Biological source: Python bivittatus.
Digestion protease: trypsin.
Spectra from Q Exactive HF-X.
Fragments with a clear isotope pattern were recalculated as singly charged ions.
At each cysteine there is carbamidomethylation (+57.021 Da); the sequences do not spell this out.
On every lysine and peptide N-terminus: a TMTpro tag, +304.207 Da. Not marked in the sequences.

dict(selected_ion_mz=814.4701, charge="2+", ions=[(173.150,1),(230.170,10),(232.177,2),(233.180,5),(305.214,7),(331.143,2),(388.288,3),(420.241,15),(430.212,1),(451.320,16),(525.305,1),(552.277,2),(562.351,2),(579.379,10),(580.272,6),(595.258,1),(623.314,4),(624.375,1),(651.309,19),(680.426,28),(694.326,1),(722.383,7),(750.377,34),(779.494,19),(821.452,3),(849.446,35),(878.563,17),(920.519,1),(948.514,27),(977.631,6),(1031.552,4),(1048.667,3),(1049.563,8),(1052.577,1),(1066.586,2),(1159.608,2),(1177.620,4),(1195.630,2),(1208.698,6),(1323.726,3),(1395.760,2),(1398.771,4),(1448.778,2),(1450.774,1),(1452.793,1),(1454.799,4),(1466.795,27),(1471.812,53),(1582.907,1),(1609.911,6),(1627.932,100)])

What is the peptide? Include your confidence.
DCAVVVTQK (confidence 99%)

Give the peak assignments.
1627.932: precursor, 849.446: b5, 750.377: b4, 680.426: y3, 948.514: b6, 779.494: y4, 651.309: b3, 878.563: y5, 451.320: y1, 420.241: b1, 579.379: y2, 1049.563: b7, 305.214: cleaved tag, 722.383: a4, 1208.698: y8, 580.272: b2, 977.631: y6, 623.314: a3, 1177.620: b8, 1031.552: b7-H2O, 1048.667: y7, 821.452: a5, 1159.608: b8-H2O, 552.277: a2, 562.351: y2-NH3, 331.143: internal-CAV, 920.519: a6, 430.212: internal-CAVV

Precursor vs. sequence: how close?
Calculation gives m/z 814.4703, hence an error of -0.2 ppm.

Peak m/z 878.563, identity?
The peak at m/z 878.563 is y5: the last 5 residues (VVTQK), charge 1+.